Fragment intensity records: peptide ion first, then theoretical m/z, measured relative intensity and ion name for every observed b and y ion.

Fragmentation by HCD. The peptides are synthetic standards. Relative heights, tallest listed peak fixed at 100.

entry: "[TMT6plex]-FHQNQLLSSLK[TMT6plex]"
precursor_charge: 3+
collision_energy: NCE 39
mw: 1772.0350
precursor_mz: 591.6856
mz: [257.652,321.682,376.276,377.239,378.703,442.732,489.360,499.274,514.298,576.392,642.356,663.424,756.399,776.508,884.458,889.592]
rel_int: [5,33,66,16,70,100,26,16,43,29,13,78,15,43,7,10]
label: ["b2 2+","b3 2+","y1","b1","b4 2+","b5 2+","y2","b6 2+","b2","y3","b3","y4","b4","y5","b5","y6"]

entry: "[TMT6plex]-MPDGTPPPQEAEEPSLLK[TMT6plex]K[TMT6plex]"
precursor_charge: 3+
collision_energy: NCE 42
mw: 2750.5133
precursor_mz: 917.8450
mz: [361.211,367.270,376.276,423.812,458.263,480.355,523.871,572.397,573.290,630.312,636.918,731.360,733.534,736.958,801.479,828.412,846.618,914.035,959.702,962.561,1011.088,1046.734,1143.786,1272.829,1401.872,1472.909]
rel_int: [100,3,31,3,2,3,2,20,34,22,3,50,13,2,1,2,7,3,3,5,1,3,16,2,1,1]
label: ["b1","y2 2+","y1","y3 2+","b2","y4 2+","y5 2+","y6 2+","b3","b4","y7 2+","b5","y2","y9 2+","y10 2+","b6","y3","y12 2+","y4","y13 2+","y14 2+","y5","y6","y7","y8","y9"]

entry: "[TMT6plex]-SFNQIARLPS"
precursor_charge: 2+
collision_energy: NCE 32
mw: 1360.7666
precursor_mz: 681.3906
mz: [203.103,317.202,464.271,472.288,523.801,543.325,578.314,580.343,628.869,656.409,706.372,784.468,819.456,890.493,898.510,1045.579,1046.594,1159.678]
rel_int: [35,19,12,7,100,12,16,31,23,12,54,13,30,24,23,25,16,11]
label: ["y2","b1","b2","y4","b7 2+","y5","b3","b8 2+","b9 2+","y6","b4","y7","b5","b6","y8","y9","b7","b8"]

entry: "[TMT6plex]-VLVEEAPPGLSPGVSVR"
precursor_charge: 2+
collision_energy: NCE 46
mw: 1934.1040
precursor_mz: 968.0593
mz: [175.119,274.187,329.239,361.219,436.253,442.323,460.288,517.309,541.391,614.362,670.434,701.394,799.476,814.478,870.513,871.500,968.552,1065.605,1136.642,1265.685,1394.727]
rel_int: [36,5,100,5,1,71,3,2,31,17,33,6,25,2,9,6,6,10,5,2,1]
label: ["y1","y2","b1","y3","y9 2+","b2","y4","y5","b3","y6","b4","y7","b5","y8","b6","y9","y10","y11","y12","y13","y14"]

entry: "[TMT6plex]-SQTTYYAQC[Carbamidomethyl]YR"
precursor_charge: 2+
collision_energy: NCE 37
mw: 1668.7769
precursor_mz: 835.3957
mz: [175.119,317.202,338.182,445.261,498.213,546.308,626.271,647.356,697.309,810.419,860.372,973.483,1023.435,1044.520,1124.483,1172.578,1225.531,1353.589]
rel_int: [92,59,20,49,18,37,14,72,28,100,33,71,34,61,37,30,50,29]
label: ["y1","b1","y2","b2","y3","b3","y4","b4","y5","b5","y6","b6","y7","b7","y8","b8","y9","y10"]

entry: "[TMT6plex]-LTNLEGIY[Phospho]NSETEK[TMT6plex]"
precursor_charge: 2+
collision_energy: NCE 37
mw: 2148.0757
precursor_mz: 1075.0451
mz: [343.254,376.276,444.302,505.318,558.345,606.366,671.429,735.409,800.472,822.441,857.493,936.484,970.577,1179.513,1213.607,1292.597,1327.650,1349.619,1478.661,1543.724,1591.745,1705.788,1773.815,1806.836]
rel_int: [89,100,46,38,87,51,52,18,78,27,47,21,33,20,6,6,5,27,5,2,5,2,2,5]
label: ["b1","y1","b2","y2","b3","y3","b4","y4","b5","y5","b6","y6","b7","y7","b8","y8","b9","y9","y10","b11","y11","y12","b13","y13"]

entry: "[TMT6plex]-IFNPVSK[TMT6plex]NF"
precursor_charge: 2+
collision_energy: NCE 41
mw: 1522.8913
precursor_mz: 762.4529
mz: [343.254,460.774,490.323,604.366,622.892,637.387,679.913,701.418,724.419,800.487,823.488,887.519,920.540,1034.583,1181.652]
rel_int: [93,2,63,100,9,23,7,19,61,23,9,13,84,23,21]
label: ["b1","y6 2+","b2","b3","b7 2+","y3","b8 2+","b4","y4","b5","y5","b6","y6","y7","y8"]

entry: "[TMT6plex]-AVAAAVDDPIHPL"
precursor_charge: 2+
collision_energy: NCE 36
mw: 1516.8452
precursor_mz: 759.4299
mz: [229.155,301.207,366.214,400.276,471.313,542.350,576.350,613.387,645.356,691.377,693.883,712.456,827.482,942.509,1039.562,1152.646,1289.705]
rel_int: [48,17,23,22,24,36,12,61,9,2,2,24,31,100,18,36,2]
label: ["y2","b1","y3","b2","b3","b4","y5","b5","b11 2+","y6","b12 2+","b6","b7","b8","b9","b10","b11"]

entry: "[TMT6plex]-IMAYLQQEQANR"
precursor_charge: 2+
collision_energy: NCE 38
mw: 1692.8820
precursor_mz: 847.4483
mz: [175.119,289.162,343.254,360.199,474.295,488.258,545.332,617.300,708.395,745.359,821.479,873.417,949.538,986.501,1077.596,1149.565,1206.639,1220.602,1351.642]
rel_int: [49,8,100,10,67,36,63,11,70,13,40,16,25,22,8,22,8,25,38]
label: ["y1","y2","b1","y3","b2","y4","b3","y5","b4","y6","b5","y7","b6","y8","b7","y9","b8","y10","y11"]

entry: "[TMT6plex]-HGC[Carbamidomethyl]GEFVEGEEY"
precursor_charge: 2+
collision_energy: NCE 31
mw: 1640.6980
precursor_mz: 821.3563
mz: [182.081,311.124,367.229,424.251,459.210,508.745,573.266,584.281,601.777,626.230,641.303,666.298,770.345,917.414,1016.482,1145.525,1202.546,1331.589]
rel_int: [16,5,14,4,92,18,21,9,21,4,7,10,77,100,67,44,19,22]
label: ["y1","y2","b1","b2","b6 2+","b7 2+","b8 2+","b3","b9 2+","y5","b4","b10 2+","b5","b6","b7","b8","b9","b10"]

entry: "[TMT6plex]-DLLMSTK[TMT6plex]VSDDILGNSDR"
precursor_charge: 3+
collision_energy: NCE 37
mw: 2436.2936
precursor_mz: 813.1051
mz: [175.119,290.146,345.197,458.281,491.221,548.242,571.365,624.375,661.326,673.910,702.406,774.410,774.939,789.438,824.939,832.453,868.455,888.995,889.437,933.975,945.537,974.047,990.517,1047.059,1091.496,1132.098,1190.565]
rel_int: [77,4,48,29,3,12,36,35,11,17,16,64,42,9,7,100,12,28,38,12,13,4,10,14,17,22,7]
label: ["y1","y2","b1","b2","y4","y5","b3","b7 2+","y6","b8 2+","b4","y7","b10 2+","b5","y13 2+","b11 2+","y14 2+","b12 2+","y8","y15 2+","b13 2+","b14 2+","y16 2+","y17 2+","y10","b17 2+","y11"]

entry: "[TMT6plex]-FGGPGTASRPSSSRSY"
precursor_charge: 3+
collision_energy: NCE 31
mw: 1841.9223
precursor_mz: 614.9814
mz: [182.081,269.113,377.239,392.185,425.214,434.260,470.236,491.282,512.246,530.790,645.356,666.349,676.831,686.310,733.853,783.363,817.441,904.473]
rel_int: [30,35,28,28,2,7,5,35,5,100,16,5,5,7,21,56,7,5]
label: ["y1","y2","b1","y7 2+","y3","b2","y8 2+","b3","y4","b9 2+","b5","b12 2+","y13 2+","y6","y15 2+","y7","b7","b8"]

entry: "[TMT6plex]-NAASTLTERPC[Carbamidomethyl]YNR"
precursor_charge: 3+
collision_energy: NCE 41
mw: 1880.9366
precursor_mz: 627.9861
mz: [175.119,289.162,344.213,415.250,433.208,452.225,486.287,573.319,612.256,674.367,709.309,715.867,734.354,769.873,787.451,854.420,888.499,1017.541]
rel_int: [100,9,32,45,17,6,43,52,10,54,86,15,9,7,14,11,9,9]
label: ["y1","y2","b1","b2","y6 2+","y3","b3","b4","y4","b5","y5","b11 2+","y12 2+","y13 2+","b6","b13 2+","b7","b8"]